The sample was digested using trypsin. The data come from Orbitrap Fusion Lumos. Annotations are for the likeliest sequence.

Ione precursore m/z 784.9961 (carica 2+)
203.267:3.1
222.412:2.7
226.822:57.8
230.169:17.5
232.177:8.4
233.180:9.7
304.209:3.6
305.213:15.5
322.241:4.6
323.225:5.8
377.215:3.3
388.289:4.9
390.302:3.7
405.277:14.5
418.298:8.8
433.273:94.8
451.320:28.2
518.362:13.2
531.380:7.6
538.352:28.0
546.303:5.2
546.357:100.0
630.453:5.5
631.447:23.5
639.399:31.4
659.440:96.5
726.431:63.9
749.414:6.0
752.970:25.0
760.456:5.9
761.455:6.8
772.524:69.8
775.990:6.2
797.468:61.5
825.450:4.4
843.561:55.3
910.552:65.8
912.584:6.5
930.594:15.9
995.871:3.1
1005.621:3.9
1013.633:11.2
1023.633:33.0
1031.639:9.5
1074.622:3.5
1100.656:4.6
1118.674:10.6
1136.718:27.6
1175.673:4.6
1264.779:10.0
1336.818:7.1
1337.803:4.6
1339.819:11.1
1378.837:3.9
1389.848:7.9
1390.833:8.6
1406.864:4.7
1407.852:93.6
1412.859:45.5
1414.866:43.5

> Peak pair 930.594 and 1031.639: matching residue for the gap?
Subtraction gives 101.045, which matches the residue mass of threonine (T) (101.048).

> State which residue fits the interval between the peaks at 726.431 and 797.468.
That is a gap of 71.037, so it matches alanine (A) (residue mass 71.037).

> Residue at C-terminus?
Lysine, i.e. K.

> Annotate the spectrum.
| m/z | ion |
|---|---|
| 305.21 | cleaved tag |
| 405.28 | a1 |
| 433.27 | b1 |
| 451.32 | y1 |
| 518.36 | a2 |
| 538.35 | y2 |
| 546.36 | b2 |
| 631.45 | a3 |
| 639.40 | y3 |
| 659.44 | b3 |
| 726.43 | y4 |
| 772.52 | b4 |
| 775.99 | p-H2O 2+ |
| 797.47 | y5 |
| 843.56 | b5 |
| 910.55 | y6 |
| 912.58 | b6-H2O |
| 930.59 | b6 |
| 1005.62 | y7-H2O |
| 1013.63 | b7-H2O |
| 1023.63 | y7 |
| 1031.64 | b7 |
| 1100.66 | b8-H2O |
| 1118.67 | b8 |
| 1136.72 | y8 |

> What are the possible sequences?
[TMTpro]-QLILASTSK[TMTpro]
P(correct): 99%
Lower-ranked matches: -